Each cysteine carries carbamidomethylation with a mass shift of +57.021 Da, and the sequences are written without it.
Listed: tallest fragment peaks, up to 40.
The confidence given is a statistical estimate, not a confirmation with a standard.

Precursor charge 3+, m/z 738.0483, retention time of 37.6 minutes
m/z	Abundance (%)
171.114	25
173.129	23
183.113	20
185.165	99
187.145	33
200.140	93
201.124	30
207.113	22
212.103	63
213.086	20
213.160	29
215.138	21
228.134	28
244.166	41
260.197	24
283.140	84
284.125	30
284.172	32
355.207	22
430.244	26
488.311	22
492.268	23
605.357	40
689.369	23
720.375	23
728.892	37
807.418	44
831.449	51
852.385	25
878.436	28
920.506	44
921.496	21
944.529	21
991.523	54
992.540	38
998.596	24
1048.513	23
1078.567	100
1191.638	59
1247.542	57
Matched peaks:
ion	m/z
y2 +LK	260.20
y4 +VE	488.31
y7 +DEV	831.45
y8 +L	944.53
b2 +VI	213.16
b7	852.39
b9-H2O	1048.51
a2	185.17
Peptide matches:
1. VIEEEHDITTTLDEVVELK	highly likely
Modified residues: none
Error: +3.3 ppm
Backbone bonds with an ion: 6 of 18
Order taken from the database: V1-I2, E3-D7, I8-T11, D13-V15, V16-E17, L18-K19

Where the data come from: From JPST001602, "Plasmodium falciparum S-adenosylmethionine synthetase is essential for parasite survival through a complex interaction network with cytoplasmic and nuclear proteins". Conditions of this sample: organism: Plasmodium falciparum; strain: NF54; extract: streptavidin pull-down of biotinylated proteins; method: nanoLC-MS/MS Orbitrap Exploris 480 DDA positive mode. Proteins were cut into peptides with trypsin. The technique used to fragment the peptides was HCD.